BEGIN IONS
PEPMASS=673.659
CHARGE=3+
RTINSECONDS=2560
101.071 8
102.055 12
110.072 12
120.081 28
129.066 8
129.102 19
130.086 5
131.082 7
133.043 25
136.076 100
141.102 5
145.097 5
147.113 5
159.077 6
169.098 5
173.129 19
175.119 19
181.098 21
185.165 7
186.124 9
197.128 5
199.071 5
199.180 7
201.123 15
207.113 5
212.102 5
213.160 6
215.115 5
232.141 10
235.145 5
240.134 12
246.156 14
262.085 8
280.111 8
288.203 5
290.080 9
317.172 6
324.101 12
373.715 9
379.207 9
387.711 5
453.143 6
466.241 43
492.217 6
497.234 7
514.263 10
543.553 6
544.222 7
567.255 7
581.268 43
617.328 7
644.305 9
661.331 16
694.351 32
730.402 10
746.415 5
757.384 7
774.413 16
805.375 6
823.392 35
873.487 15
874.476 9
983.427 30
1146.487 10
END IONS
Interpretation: [Carbamidomethyl]-AKEQFLVYC[Carbamidomethyl]EIDSFGR
ID confidence: 50%
Other possibilities: AK[Carbamidomethyl]EQFLVYC[Carbamidomethyl]EIDSFGR (35%)
Neutral mass: 2017.955 Da
Marked peaks, taking the likeliest candidate: 136.076 immonium Y; 466.241 y4; 581.268 y5; 823.392 y7; 694.351 y6; 983.427 y8; 120.081 b2-H2O(2+); 133.043 immonium C(cam); 175.119 y1; 774.413 b6; 661.331 b5; 873.487 b7; 240.134 b2-NH3; 324.101 internal YC[Carbamidomethyl]; 102.055 immonium E; 1146.487 y9; 514.263 b4; 232.141 y2; 644.305 b5-NH3; 290.080 internal C[Carbamidomethyl]E; 379.207 y3; 101.071 a1; 129.066 b1; 262.085 internal C[Carbamidomethyl]E-CO; 757.384 b6-NH3; 497.234 b4-NH3; 185.165 internal LV-CO; 805.375 y7-H2O; 453.143 internal YC[Carbamidomethyl]E; 213.160 internal LV; 492.217 y8(2+); 215.115 y2-NH3; 746.415 a6; 387.711 b6(2+)

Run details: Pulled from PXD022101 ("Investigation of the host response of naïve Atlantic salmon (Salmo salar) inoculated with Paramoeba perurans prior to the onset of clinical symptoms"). Organism: Salmo salar. Experimental condition: material: blood serum. Protein digestion was performed with trypsin. The fragmentation method was HCD, and the measurements were made on Q Exactive.